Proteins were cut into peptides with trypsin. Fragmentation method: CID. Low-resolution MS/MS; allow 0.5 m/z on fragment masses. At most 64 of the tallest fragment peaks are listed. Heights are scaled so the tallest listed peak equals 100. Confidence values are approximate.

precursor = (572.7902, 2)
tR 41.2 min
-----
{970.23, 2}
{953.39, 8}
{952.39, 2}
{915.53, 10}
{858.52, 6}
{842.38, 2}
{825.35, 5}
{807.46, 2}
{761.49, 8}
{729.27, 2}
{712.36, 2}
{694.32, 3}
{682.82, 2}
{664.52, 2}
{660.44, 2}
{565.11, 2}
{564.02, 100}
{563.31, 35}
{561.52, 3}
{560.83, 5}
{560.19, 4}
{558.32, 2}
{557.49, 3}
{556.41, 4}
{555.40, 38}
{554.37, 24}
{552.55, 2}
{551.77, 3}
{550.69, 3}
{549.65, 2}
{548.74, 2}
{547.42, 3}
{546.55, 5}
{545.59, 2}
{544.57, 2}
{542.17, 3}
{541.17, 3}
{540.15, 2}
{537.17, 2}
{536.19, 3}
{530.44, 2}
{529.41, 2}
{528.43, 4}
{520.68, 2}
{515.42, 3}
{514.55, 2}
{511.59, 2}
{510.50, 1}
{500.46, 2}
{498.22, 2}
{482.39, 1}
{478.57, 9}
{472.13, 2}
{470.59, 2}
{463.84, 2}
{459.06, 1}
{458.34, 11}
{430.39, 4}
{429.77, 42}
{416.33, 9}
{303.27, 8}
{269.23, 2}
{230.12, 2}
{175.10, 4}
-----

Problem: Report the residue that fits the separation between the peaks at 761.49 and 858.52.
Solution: The interval measures 97.03 and matches proline (P), residue mass 97.05.

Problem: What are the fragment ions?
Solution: 175.10 y1; 303.27 y2; 416.33 y3; 563.31 y4; 761.49 y6; 858.52 y7; 429.77 y7 2+; 915.53 y8; 458.34 y8 2+; 515.42 y9 2+; 729.27 b7; 842.38 b8; 712.36 b7-NH3; 825.35 b8-NH3; 953.39 b9-NH3; 554.37 a6; 564.02 precursor-H2O 2+

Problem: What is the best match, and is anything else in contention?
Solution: DNGPPTFIQR [secure]

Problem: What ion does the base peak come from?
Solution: m/z 564.02 is assigned as precursor-H2O 2+, that is, the whole peptide after loss of water.

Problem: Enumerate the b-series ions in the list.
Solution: b7 and b8.

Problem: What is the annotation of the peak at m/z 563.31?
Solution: Identity of m/z 563.31: y4 - the last 4 residues (FIQR), charge 1+.

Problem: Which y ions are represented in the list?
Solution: y1, y2, y3, y4, y6, y7, y8 and y9.